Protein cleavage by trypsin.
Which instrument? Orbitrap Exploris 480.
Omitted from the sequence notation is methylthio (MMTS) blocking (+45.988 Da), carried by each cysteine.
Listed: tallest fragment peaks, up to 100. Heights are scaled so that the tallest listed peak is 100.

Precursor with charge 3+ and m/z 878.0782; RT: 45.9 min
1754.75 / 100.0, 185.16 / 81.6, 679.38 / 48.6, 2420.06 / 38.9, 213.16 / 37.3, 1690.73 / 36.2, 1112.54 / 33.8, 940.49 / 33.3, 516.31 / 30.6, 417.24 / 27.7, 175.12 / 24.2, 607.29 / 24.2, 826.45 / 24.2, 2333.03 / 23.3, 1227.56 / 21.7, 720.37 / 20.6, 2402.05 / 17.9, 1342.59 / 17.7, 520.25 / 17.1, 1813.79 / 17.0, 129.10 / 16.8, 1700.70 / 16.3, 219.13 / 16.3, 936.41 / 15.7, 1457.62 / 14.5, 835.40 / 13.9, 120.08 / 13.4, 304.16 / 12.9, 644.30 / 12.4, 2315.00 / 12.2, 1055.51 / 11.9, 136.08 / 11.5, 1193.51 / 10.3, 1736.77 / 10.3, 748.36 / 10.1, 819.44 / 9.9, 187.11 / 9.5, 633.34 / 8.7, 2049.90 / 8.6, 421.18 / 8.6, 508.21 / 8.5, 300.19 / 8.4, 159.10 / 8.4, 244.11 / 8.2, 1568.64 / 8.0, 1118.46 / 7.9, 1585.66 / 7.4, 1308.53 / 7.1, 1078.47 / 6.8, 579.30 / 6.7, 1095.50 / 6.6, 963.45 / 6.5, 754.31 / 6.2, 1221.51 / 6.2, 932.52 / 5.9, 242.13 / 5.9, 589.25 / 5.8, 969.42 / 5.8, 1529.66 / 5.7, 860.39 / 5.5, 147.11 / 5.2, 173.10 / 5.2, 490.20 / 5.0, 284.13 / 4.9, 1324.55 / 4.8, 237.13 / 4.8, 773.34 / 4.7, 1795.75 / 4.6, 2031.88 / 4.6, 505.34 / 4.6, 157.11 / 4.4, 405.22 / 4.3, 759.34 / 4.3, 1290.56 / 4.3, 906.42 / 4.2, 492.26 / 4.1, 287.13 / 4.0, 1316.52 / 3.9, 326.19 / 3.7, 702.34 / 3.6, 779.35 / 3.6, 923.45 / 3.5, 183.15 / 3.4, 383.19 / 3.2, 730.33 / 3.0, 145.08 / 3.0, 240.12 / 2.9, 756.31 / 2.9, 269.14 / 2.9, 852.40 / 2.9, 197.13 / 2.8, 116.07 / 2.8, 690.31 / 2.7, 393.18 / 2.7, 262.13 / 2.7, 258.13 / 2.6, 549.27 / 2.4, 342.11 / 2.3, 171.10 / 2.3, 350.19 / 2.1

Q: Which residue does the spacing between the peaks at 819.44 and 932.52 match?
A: The residue matching the gap of 113.08 is leucine or isoleucine (L/I), residue mass 113.08.

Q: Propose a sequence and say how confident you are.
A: LVSPGEHVIDQDDDGDNFYVIER [almost certain]

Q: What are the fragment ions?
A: {"120.08": "immonium F", "136.08": "immonium Y", "175.12": "y1", "187.11": "internal VS", "213.16": "b2", "237.13": "internal HV", "300.19": "b3", "304.16": "y2", "405.22": "y6-NH3^2+", "417.24": "y3", "421.18": "internal PGEH", "516.31": "y4", "579.30": "b11-H2O^2+", "633.34": "internal PGEHVI", "679.38": "y5", "720.37": "b7", "819.44": "b8", "826.45": "y6", "923.45": "y7-NH3", "932.52": "b9", "940.49": "y7", "1055.51": "y8", "1095.50": "y9-NH3", "1112.54": "y9", "1227.56": "y10", "1342.59": "y11", "1457.62": "y12", "1568.64": "y13-NH3", "1585.66": "y13", "1700.70": "y14", "1813.79": "y15", "2049.90": "y17", "2315.00": "y20-H2O", "2333.03": "y20", "2402.05": "y21-H2O", "2420.06": "y21"}

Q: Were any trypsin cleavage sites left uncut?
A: There are none.

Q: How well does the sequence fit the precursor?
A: The calculated m/z is 878.0769, so the error is +1.5 ppm.